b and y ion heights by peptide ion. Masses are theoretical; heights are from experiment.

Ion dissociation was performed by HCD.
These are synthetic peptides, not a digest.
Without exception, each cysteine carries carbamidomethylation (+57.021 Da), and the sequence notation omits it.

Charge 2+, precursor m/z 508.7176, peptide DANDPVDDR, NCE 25
{175.119, 8} = y1
{187.071, 26} = b2
{290.146, 10} = y2
{301.114, 11} = b3
{301.151, 13} = y5++
{358.664, 5} = y6++
{405.173, 9} = y3
{415.686, 12} = y7++
{416.141, 25} = b4
{451.204, 1} = y8++
{504.241, 12} = y4
{601.294, 100} = y5
{612.262, 1} = b6
{716.321, 36} = y6
{830.364, 25} = y7

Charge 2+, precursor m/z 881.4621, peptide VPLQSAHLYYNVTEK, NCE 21
{147.113, 14} = y1
{197.128, 8} = b2
{276.155, 10} = y2
{310.213, 10} = b3
{377.203, 31} = y3
{438.271, 14} = b4
{476.271, 14} = y4
{525.303, 12} = b5
{590.314, 13} = y5
{596.340, 15} = b6
{643.830, 13} = b11++
{693.364, 11} = b12++
{726.859, 23} = y12++
{733.399, 17} = b7
{743.888, 6} = b13++
{753.378, 19} = y6
{783.402, 37} = y13++
{808.409, 18} = b14++
{831.928, 100} = y14++
{846.483, 28} = b8
{916.441, 38} = y7
{1009.547, 20} = b9
{1029.525, 24} = y8
{1166.584, 33} = y9
{1172.610, 14} = b10
{1237.621, 20} = y10
{1324.653, 37} = y11
{1385.721, 17} = b12
{1452.712, 14} = y12
{1565.796, 11} = y13
{1615.812, 7} = b14

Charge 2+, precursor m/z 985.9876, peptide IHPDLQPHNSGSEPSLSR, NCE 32
{175.119, 5} = y1
{251.150, 46} = b2
{262.151, 3} = y2
{463.230, 6} = b4
{559.320, 26} = y5
{576.314, 5} = b5
{585.779, 5} = y11++
{634.305, 24} = y12++
{704.373, 17} = b6
{754.876, 8} = y14++
{775.394, 2} = y7
{812.390, 4} = y15++
{832.416, 8} = y8
{860.916, 100} = y16++
{919.448, 11} = y9
{929.446, 13} = y17++
{1033.491, 12} = y10
{1170.550, 5} = y11
{1267.603, 84} = y12
{1395.661, 8} = y13
{1412.655, 4} = b13
{1508.745, 8} = y14
{1623.772, 3} = y15
{1720.825, 21} = y16

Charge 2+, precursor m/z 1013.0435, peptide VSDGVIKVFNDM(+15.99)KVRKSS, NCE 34
{187.108, 9} = b2
{302.135, 7} = b3
{321.177, 6} = y3
{359.156, 100} = b4
{458.225, 67} = b5
{477.278, 19} = y4
{571.309, 16} = b6
{576.346, 12} = y5
{614.311, 6} = y10++
{663.845, 4} = y11++
{699.404, 12} = b7
{704.441, 9} = y6
{727.893, 17} = y12++
{784.435, 22} = y13++
{798.472, 39} = b8
{851.477, 21} = y7
{862.480, 19} = y15++
{917.006, 5} = b16++
{919.993, 7} = y16++
{945.540, 9} = b9
{963.509, 12} = y17++
{966.504, 7} = y8
{1080.547, 19} = y9
{1174.610, 7} = b11
{1227.615, 44} = y10
{1326.683, 37} = y11
{1454.778, 25} = y12
{1548.809, 4} = b14
{1567.862, 10} = y13

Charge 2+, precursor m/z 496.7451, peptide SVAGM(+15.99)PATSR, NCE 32
{175.119, 4} = y1
{187.108, 35} = b2
{258.145, 5} = b3
{262.151, 3} = y2
{266.148, 4} = y5++
{315.166, 5} = b4
{339.666, 6} = y6++
{363.199, 4} = y3
{403.695, 2} = y8++
{434.236, 4} = y4
{462.202, 1} = b5
{531.289, 100} = y5
{678.324, 5} = y6
{735.345, 24} = y7
{806.383, 46} = y8

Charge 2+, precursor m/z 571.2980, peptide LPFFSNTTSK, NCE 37
{147.113, 9} = y1
{211.144, 21} = b2
{234.145, 18} = y2
{335.193, 19} = y3
{358.213, 4} = b3
{436.240, 13} = y4
{514.756, 24} = y9++
{550.283, 13} = y5
{637.315, 51} = y6
{784.384, 100} = y7
{931.452, 77} = y8
{1028.505, 13} = y9

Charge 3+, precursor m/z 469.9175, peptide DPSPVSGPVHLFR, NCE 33
{175.119, 15} = y1
{213.087, 62} = b2
{286.669, 31} = y4++
{300.119, 44} = b3
{322.187, 21} = y2
{336.203, 2} = y5++
{384.729, 30} = y6++
{397.172, 1} = b4
{413.240, 40} = y7++
{435.271, 34} = y3
{456.756, 100} = y8++
{487.241, 1} = b10++
{496.240, 1} = b5
{506.290, 26} = y9++
{554.817, 33} = y10++
{572.330, 36} = y4
{598.333, 7} = y11++
{640.294, 2} = b7
{671.399, 7} = y5
{768.452, 16} = y6
{825.473, 22} = y7
{836.415, 1} = b9
{912.505, 69} = y8
{1011.573, 14} = y9
{1108.626, 1} = y10

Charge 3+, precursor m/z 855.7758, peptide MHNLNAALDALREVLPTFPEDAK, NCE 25
{147.113, 14} = y1
{218.150, 14} = y2
{269.107, 69} = b2
{383.150, 8} = b3
{496.234, 12} = b4
{559.272, 16} = y5
{706.341, 10} = y6
{725.367, 10} = b13++
{774.901, 16} = b14++
{831.443, 40} = b15++
{904.441, 33} = y8
{943.007, 8} = y17++
{978.525, 16} = y18++
{1004.028, 10} = b18++
{1035.547, 38} = y19++
{1092.089, 24} = y20++
{1149.110, 100} = y21++
{1174.589, 13} = b21++